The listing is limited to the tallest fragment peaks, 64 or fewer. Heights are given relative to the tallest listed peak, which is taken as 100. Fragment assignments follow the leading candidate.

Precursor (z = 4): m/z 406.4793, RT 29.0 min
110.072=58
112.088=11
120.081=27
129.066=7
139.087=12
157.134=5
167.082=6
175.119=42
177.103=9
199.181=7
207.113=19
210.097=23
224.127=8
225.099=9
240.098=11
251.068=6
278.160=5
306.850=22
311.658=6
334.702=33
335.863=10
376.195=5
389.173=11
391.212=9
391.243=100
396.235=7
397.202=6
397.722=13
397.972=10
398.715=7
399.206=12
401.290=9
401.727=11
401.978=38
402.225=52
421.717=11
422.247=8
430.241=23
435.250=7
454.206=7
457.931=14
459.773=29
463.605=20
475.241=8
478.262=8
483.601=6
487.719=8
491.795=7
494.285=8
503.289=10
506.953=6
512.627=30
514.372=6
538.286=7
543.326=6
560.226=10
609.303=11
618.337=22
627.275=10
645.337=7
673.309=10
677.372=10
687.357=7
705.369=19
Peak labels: [(110.072, "immonium H"), (112.088, "immonium R-17"), (120.081, "immonium F"), (175.119, "y1"), (207.113, "a2"), (225.099, "SH internal"), (278.160, "y4^2"), (306.850, "y7^3"), (334.702, "y5^2"), (335.863, "y8^3"), (391.212, "b3"), (391.243, "y6^2"), (401.978, "precursor-18^4"), (402.225, "precursor-17^4"), (421.717, "b7^2"), (459.773, "y7^2"), (463.605, "y11^3"), (478.262, "b8^2"), (483.601, "b12^3"), (494.285, "y8-18^2"), (503.289, "y8^2"), (512.627, "y12^3"), (538.286, "y4-17"), (618.337, "b5"), (677.372, "a6"), (687.357, "b6-18"), (705.369, "b6")]
Putative peptide: SFRLNSHLLSHRR
Match confidence: 0.99
Competing matches: nothing close
Molecular formula: C70H115N27O18 | Theoretical neutral mass: 1621.8913 Da | Precursor error: -2.0 ppm | Share of listed intensity explained: 65% | Protein match: Zinc finger protein 496 (ZNF496, Q96IT1) | Position in protein: 471-483 | Organism: Homo sapiens | Measured neutral mass: 1621.888 Da

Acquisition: The sample was obtained from Homo sapiens. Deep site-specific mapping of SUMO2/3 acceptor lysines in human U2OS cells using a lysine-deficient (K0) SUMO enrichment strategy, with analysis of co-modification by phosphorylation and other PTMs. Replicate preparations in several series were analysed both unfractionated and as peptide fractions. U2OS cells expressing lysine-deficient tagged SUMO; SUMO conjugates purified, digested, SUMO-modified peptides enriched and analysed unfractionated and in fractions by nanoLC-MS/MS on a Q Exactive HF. Sample details: strain: U2OS; material: cells; method: Q Exactive HF. The digest was prepared with trypsin. Fragmented using HCD.